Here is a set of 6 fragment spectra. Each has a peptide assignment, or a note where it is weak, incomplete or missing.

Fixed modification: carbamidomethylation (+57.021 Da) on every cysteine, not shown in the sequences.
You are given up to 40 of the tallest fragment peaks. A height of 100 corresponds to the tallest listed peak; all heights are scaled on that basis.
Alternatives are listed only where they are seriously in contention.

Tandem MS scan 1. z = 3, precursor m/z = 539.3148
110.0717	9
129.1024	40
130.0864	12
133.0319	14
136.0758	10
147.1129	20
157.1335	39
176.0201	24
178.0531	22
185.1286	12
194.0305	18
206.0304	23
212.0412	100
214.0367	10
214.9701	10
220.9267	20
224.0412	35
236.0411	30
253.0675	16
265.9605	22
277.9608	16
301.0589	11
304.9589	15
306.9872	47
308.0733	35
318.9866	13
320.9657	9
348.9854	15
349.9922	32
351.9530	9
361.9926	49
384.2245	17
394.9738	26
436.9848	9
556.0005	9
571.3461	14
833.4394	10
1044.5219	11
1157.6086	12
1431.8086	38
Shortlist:
  AIAGHQHLTLDALKK: 0.60
Identified fragments: 129.1024 -> y1-H2O+; 157.1335 -> a2+; 1431.8086 -> y13+; 147.1129 -> y1+; 185.1286 -> b2+; 130.0864 -> y1-NH3+; 1157.6086 -> b11+; 110.0717 -> imm. H

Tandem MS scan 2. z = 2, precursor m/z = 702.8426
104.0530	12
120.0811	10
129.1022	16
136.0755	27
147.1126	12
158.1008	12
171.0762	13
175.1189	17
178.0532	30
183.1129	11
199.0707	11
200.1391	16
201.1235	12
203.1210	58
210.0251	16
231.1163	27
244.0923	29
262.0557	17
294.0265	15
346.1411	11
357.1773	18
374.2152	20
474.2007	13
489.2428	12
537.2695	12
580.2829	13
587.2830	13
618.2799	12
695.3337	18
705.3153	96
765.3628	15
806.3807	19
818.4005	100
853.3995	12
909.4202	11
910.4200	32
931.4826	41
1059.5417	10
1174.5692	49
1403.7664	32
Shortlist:
  MVDQLISEDQAR: 0.99
Molecular formula: C57H97N17O22S; Monoisotopic mass: 1403.6715 Da; Explained intensity: 61%; Bond coverage: 9 of 11; Source protein: Ciliary microtubule inner protein 4 (Cimip4, Q9D9J2); Order not shown by the fragments: M1-V2, Q10-A11
Identified fragments: 818.4005 -> y7+; 705.3153 -> y6+; 203.1210 -> a2+; 1174.5692 -> y10+; 931.4826 -> y8+; 244.0923 -> int DQ; 231.1163 -> b2+; 374.2152 -> y3+; 357.1773 -> int DQL; 175.1189 -> y1+; 587.2830 -> b5+; 474.2007 -> b4+; 104.0530 -> imm. M; 201.1235 -> int IS; 489.2428 -> y4+; 618.2799 -> y5+; 183.1129 -> int IS-H2O; 346.1411 -> b3+; 1059.5417 -> y9+

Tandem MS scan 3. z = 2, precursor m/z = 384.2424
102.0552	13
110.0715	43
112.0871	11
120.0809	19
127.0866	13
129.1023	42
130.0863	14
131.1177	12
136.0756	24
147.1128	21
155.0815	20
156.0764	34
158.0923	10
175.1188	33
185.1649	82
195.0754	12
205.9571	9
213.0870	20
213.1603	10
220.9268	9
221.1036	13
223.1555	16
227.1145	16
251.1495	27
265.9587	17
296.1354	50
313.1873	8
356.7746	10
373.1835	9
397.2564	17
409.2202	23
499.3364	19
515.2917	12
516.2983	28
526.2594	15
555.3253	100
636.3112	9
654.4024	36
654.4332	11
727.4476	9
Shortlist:
  HSAVLLK: 0.30
Identified fragments: 296.1354 -> b3+; 110.0715 -> imm. H; 129.1023 -> y1-H2O+; 147.1128 -> y1+; 130.0863 -> y1-NH3+

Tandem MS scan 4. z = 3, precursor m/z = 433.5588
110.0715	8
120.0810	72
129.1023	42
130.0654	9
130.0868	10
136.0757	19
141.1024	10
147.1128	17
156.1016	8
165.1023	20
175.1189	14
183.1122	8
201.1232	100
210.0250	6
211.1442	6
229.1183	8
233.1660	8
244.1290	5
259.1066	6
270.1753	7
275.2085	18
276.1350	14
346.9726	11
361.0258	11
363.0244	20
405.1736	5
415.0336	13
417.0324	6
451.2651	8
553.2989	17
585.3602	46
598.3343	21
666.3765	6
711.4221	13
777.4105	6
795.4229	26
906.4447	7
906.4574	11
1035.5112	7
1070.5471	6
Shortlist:
  DIFQEIYDKK: 0.99
Molecular formula: C60H91N13O19; Monoisotopic mass: 1297.6554 Da; Explained intensity: 59%; Bond coverage: 6 of 9; Source protein: Isocitrate dehydrogenase [NADP] cytoplasmic (Idh1, O88844); Order not shown by the fragments: D1-I2, F3-Q4, Y7-D8
Identified fragments: 201.1232 -> a2+; 120.0810 -> imm. F; 129.1023 -> y1-H2O+; 795.4229 -> y6+; 136.0757 -> imm. Y; 275.2085 -> y2+; 147.1128 -> y1+; 553.2989 -> y4+; 276.1350 -> int FQ; 906.4574 -> y7-NH3+; 130.0868 -> y1-NH3+; 229.1183 -> b2+; 666.3765 -> y5+; 777.4105 -> y6-H2O+; 1070.5471 -> y8+; 244.1290 -> int DK; 405.1736 -> int FQE

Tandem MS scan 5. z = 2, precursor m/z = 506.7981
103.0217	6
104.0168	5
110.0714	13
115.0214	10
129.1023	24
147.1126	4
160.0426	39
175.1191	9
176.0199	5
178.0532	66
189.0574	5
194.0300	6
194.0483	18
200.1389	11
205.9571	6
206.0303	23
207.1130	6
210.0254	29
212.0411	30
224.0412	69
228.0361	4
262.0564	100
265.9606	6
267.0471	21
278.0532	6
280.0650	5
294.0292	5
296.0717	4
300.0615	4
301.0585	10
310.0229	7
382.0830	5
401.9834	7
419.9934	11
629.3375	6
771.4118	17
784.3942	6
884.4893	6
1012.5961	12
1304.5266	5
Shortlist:
  KLAAAASAPGR: 0.90
Molecular formula: C43H77N15O13; Monoisotopic mass: 1011.5825 Da; Explained intensity: 8%; Bond coverage: 4 of 10; Source protein: SH3 domain-containing protein 21 (Sh3d21, Q7TSG5); Order not shown by the fragments: A5-G10
Identified fragments: 771.4118 -> y9+; 1012.5961 -> p+; 175.1191 -> y1+; 884.4893 -> y10+; 629.3375 -> y7+

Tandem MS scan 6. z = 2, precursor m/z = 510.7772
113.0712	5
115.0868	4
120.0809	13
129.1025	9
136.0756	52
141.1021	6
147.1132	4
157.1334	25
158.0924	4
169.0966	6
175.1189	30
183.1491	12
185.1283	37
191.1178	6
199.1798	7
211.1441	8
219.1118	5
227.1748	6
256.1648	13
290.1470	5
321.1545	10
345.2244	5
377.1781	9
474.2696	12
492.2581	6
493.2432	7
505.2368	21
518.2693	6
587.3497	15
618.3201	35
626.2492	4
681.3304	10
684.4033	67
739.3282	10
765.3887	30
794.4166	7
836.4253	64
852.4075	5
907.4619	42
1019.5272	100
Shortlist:
  IAAFLQSDR: 0.99
Molecular formula: C45H73N13O14; Monoisotopic mass: 1019.5400 Da; Explained intensity: 47%; Bond coverage: 8 of 8; Source protein: Glutathione S-transferase Mu 5 (Gstm5, P48774); Order not shown by the fragments: none
Identified fragments: 836.4253 -> y7+; 907.4619 -> y8+; 185.1283 -> b2+; 618.3201 -> y5+; 175.1189 -> y1+; 765.3887 -> y6+; 157.1334 -> a2+; 505.2368 -> y4+; 120.0809 -> imm. F; 256.1648 -> b3+; 377.1781 -> y3+; 191.1178 -> int AF-CO; 290.1470 -> y2+; 219.1118 -> int AF; 158.0924 -> y1-NH3+

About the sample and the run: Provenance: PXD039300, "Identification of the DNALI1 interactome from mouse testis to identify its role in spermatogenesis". Material from Mus musculus was analysed. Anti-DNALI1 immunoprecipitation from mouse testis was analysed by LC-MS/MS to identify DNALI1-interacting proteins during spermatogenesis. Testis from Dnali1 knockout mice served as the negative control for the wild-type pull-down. The enzyme used for digestion was trypsin. Where isotope peaks gave a fragment's charge, it was converted to its singly charged m/z.